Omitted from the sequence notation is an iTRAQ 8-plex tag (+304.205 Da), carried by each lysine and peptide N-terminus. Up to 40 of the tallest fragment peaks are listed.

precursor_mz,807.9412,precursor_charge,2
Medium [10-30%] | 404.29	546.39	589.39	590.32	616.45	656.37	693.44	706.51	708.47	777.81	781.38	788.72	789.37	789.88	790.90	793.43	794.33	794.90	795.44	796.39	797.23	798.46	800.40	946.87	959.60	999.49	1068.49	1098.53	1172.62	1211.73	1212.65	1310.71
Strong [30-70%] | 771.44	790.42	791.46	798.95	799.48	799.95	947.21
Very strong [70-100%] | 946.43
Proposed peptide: VLVLDDTNHER
Est. probability: 0.98
Mods: only the fixed ones | Elemental formula: C62[13C]7H115N20[15N]O23 | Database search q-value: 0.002 | Protein: 2',3'-cyclic-nucleotide 3'-phosphodiesterase (Cnp, P16330) | Protein positions: 117-127 | Taxon: Mus musculus | Neutral mass: 1613.868 Da | Stretches of unproven order: L4-D5, T7-R11
Ions assigned: {"parent-H2O²⁺": 798.95, "y_6": 771.44, "y_10": 1211.73, "b_1": 404.29, "b_6": 959.60, "y_10+i": 1212.65, "y_5": 656.37, "b_3": 616.45, "y_9": 1098.53, "y_8": 999.49}

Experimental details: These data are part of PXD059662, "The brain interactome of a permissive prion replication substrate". Origin (species): Mus musculus. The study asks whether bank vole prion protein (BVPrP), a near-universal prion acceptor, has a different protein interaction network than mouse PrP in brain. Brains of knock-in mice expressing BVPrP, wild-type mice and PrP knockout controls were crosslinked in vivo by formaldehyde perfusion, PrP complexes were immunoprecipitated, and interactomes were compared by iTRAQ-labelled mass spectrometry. Experimental condition: material: brain; treatment: in vivo formaldehyde crosslinking (transcardiac perfusion); extract: anti-PrP immunoprecipitation eluate (HuM-D18 Fab), tryptic peptides. The protein sample was treated with trypsin for digestion. Mass spectrometer: Orbitrap Fusion. Fragmentation method: CID. Expect fragment mass errors of up to 0.5 m/z.